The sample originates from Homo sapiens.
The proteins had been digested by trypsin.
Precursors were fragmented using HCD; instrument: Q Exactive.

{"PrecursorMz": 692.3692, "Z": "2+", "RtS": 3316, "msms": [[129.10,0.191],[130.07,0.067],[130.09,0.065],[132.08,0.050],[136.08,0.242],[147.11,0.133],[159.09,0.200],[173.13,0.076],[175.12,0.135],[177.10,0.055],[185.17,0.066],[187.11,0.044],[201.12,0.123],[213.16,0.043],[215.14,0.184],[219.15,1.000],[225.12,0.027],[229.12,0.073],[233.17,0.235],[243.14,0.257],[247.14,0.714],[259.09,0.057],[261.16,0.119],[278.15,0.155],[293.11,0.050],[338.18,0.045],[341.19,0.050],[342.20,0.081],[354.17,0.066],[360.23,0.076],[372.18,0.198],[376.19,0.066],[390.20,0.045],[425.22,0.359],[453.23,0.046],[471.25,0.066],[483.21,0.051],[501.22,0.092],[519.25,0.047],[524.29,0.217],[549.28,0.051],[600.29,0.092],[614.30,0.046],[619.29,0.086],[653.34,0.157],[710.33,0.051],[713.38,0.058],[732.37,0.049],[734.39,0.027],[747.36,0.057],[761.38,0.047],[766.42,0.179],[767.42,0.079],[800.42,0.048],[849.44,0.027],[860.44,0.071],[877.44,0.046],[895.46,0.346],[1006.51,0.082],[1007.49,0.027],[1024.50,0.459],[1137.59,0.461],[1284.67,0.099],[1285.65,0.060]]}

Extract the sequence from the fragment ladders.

Neutral precursor mass: 1382.724 Da, from m/z 692.3692 at charge 2+.

Beginning at water plus a proton (19.018), read the y ions from the C-terminus:
y1 147.11: +128.09 = K
y2 278.15: +131.04 = M
y3 425.22: +147.07 = F
y4 524.29: +99.07 = V
y5 653.34: +129.05 = E
y6 766.42: +113.08 = L/I
y7 895.46: +129.04 = tentatively E
y8 1024.50: +129.04 = tentatively E
y9 1137.59: +113.09 = L/I
y10 1284.67: +147.08 = F
Beyond the last y ion, up to the whole peptide (MH+): 99.06 = V

Take a proton (1.007) as the start and read the b series from the N-terminus:
b2 247.14: +246.13 = possibly F + V (order not shown)
b3 360.23: +113.09 = L/I
b(n) 860.44: +500.21 = a stretch of undetermined residues

So far the sequence reads VFL<129.04><129.04>LEVFMK, with masses in place of the unread parts. L is written for L/I.

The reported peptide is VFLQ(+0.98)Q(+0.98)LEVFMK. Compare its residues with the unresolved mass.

Q(+0.98) accounts for the 129.04 gap (calc. 129.043).
Q(+0.98) accounts for the 129.04 gap (calc. 129.043).
The peptide's calculated mass is 1382.716 Da.

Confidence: 0.99
Fragment matches:
219.15,a2
247.14,b2
1137.59,y9
1024.50,y8
425.22,y3
895.46,y7
243.14,int LQ(+0.98)
233.17,int FL-CO
524.29,y4
372.18,int LQ(+0.98)Q(+0.98)
129.10,y1-H2O
215.14,int LQ(+0.98)-CO
766.42,y6
653.34,y5
278.15,y2
147.11,y1
201.12,int EV-CO
261.16,int FL
1284.67,y10
501.22,int Q(+0.98)Q(+0.98)LE
342.20,int LEV
360.23,b3
229.12,int EV
860.44,b7
376.19,int EVF
471.25,int Q(+0.98)LEV
130.09,y1-NH3
259.09,int Q(+0.98)Q(+0.98)
519.25,int FLQ(+0.98)Q(+0.98)
877.44,y7-H2O
390.20,int FLQ(+0.98)